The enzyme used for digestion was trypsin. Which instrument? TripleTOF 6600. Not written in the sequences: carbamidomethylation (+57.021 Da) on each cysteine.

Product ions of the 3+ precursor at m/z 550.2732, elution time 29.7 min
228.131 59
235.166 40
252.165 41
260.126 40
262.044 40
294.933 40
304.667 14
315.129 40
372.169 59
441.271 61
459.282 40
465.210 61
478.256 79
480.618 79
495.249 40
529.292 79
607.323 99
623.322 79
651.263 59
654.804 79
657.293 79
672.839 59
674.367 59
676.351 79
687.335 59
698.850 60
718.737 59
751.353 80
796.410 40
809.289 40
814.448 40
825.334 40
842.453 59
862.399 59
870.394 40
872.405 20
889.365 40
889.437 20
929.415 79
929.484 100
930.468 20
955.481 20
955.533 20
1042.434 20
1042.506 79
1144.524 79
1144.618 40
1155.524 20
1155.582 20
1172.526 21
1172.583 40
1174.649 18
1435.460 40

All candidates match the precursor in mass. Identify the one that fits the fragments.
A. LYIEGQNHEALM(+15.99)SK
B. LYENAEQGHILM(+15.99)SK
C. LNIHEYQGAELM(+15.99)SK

Answer: C
Count the b and y ions that match: 2 for A, 3 for B and 8 for C.

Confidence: 99%
Annotation: 228.131 -> b2; 478.256 -> b8++; 607.323 -> b5; 623.322 -> y5; 654.804 -> y11++; 676.351 -> y6-H2O; 751.353 -> y7; 862.399 -> y8-NH3; 955.481 -> b8; 1042.506 -> y9; 1155.524 -> b10